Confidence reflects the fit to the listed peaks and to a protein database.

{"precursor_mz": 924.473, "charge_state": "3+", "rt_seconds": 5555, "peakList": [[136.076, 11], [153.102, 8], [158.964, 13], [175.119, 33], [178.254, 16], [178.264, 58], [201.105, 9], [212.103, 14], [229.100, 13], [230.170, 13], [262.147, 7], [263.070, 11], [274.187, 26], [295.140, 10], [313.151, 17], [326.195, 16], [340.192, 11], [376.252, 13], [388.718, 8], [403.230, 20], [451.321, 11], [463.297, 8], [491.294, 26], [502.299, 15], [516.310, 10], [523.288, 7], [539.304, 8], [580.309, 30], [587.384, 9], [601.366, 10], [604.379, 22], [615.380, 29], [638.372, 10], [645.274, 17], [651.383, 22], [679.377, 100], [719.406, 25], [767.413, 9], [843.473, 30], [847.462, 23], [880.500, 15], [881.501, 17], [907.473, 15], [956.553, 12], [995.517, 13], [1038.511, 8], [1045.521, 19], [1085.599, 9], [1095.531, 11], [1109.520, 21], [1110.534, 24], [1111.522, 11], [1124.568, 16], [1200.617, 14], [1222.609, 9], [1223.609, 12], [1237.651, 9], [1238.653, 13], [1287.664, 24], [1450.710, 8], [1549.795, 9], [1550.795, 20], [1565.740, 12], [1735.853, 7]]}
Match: (tmtpro)-WLDQM(ox)DIPNTLEDLEVVQHR - firm
PTMs: a TMTpro tag on the N-terminus and oxidation on M5
Chemical formula: C115[13C]7H192N30[15N]2O39S
Theoretical neutral mass: 2770.3921 Da
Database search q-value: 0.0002
Assigned peaks: 175.119 -> y1, 539.304 -> y4, 638.372 -> y5, 767.413 -> y6, 880.500 -> y7, 995.517 -> y8, 1124.568 -> y9, 1237.651 -> y10, 1549.795 -> y13, 491.294 -> b1, 604.379 -> b2, 719.406 -> b3, 847.462 -> b4, 1109.520 -> b6, 1222.609 -> b7, 1045.521 -> b6-CH4SO, 463.297 -> a1, 295.140 -> internal PNT-H2O, 313.151 -> internal PNT, 1223.609 -> b7 isotope, 1238.653 -> y10 isotope
Further peaks fit a co-eluting peptide: (tmtpro)-AM(ox)GVPMMGLDYSDEINQVVEVR (3+), giving 274.187 -> y2, 403.230 -> y3, 502.299 -> y4, 523.288 -> b2, 580.309 -> b3, 601.366 -> y5, 679.377 -> b4, 843.473 -> y7, 907.473 -> b6, 956.553 -> y8, 1038.511 -> b7, 1085.599 -> y9, 1095.531 -> b8, 1200.617 -> y10, 1450.710 -> y12, 1565.740 -> y13, 1735.853 -> y15

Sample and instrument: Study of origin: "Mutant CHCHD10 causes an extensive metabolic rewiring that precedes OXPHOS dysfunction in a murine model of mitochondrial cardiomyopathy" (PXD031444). Organism of origin: Mus musculus. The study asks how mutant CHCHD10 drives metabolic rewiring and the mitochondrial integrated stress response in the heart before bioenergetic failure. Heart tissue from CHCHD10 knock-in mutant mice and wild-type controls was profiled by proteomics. Peptides were produced with trypsin as the protease. Fragment spectra were generated by HCD and measured on Orbitrap Fusion Lumos.